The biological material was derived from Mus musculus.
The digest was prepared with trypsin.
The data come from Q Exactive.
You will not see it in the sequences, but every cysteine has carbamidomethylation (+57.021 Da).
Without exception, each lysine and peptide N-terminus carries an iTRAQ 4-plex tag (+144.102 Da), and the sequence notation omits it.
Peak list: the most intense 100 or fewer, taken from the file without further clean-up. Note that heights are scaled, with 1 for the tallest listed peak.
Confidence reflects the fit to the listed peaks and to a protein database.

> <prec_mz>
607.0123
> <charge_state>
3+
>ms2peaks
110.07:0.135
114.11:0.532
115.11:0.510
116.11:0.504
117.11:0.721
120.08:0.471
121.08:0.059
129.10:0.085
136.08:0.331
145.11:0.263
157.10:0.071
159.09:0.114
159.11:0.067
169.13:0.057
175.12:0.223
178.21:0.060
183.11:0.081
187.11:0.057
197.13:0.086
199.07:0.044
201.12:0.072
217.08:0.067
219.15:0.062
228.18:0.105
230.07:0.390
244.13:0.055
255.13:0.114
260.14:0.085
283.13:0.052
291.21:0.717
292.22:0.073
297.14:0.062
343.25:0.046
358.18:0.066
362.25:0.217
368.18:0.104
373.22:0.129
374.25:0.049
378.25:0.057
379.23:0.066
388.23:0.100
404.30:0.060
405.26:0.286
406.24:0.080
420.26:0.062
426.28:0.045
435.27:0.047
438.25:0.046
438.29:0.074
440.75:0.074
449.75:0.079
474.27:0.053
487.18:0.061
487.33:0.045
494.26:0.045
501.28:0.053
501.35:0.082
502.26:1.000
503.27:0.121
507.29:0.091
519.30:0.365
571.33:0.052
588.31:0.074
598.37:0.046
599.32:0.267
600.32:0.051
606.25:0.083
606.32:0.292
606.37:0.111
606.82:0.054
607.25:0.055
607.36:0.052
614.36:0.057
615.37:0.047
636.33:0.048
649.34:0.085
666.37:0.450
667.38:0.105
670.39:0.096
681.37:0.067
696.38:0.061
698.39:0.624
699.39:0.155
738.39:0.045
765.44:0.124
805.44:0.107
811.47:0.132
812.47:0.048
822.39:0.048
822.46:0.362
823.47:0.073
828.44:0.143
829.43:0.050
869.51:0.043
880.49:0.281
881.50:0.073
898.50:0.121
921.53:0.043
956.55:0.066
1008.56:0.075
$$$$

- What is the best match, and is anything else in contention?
  * DLEPVLSVGVFNNK | firm, 99%

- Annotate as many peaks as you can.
  114.11 reporter
115.11 reporter
116.11 reporter
117.11 reporter
120.08 imm(F)
121.08 imm(F) M+1
129.10 VG-CO internal
145.11 whole tag
157.10 VG internal
159.11 SV-CO internal
169.13 PV-CO internal
183.11 LS-H2O internal
187.11 SV internal
197.13 PV internal
201.12 LS internal
244.13 SVG internal
260.14 b1
291.21 y1
292.22 y1 M+1
373.22 b2
388.23 y2-NH3
405.26 y2
474.27 a3
502.26 b3
503.27 b3 M+1
519.30 y3
599.32 b4
600.32 b4 M+1
649.34 y4-NH3
666.37 y4
667.38 y4 M+1
670.39 a5
698.39 b5
699.39 b5 M+1
765.44 y5
805.44 y6-NH3
811.47 b6
812.47 b6 M+1
822.46 y6
823.47 y6 M+1
880.49 b7-H2O
881.50 b7-H2O M+1
898.50 b7
921.53 y7
1008.56 y8

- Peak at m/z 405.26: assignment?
  That peak, m/z 405.26, is y2: the last 2 residues (NK), charge 1+.